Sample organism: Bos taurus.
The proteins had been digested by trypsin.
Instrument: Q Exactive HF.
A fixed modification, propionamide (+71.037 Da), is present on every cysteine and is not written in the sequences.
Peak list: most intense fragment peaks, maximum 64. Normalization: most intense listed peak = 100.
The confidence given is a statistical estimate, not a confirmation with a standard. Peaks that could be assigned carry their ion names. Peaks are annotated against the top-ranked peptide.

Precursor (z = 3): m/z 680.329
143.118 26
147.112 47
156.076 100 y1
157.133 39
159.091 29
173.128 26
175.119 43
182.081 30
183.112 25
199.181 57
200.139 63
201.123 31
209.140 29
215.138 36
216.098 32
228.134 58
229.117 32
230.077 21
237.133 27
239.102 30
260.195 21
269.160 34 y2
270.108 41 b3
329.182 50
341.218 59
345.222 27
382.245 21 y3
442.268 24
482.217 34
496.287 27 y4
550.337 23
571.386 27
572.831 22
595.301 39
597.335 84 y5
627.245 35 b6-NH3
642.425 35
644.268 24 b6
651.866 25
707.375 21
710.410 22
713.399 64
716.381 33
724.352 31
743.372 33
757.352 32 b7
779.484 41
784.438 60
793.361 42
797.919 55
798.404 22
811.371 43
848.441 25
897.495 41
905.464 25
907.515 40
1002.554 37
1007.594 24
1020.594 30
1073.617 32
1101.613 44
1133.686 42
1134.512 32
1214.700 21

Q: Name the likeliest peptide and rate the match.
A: DGPLNM[Oxidation]ILDDGGDLTNLIH
Est. probability: 0.99
Alternatives: none close

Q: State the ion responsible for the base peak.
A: The ion y1 gives the peak at m/z 156.076; it corresponds to the last residue (H), charge 1+.

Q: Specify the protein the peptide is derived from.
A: Adenosylhomocysteinase (AHCY, Q3MHL4), residues 122 to 140.

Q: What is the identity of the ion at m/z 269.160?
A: The ion observed at m/z 269.160 is y2. It represents the last 2 residues (IH), charge 1+.

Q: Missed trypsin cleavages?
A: Missed cleavages: none.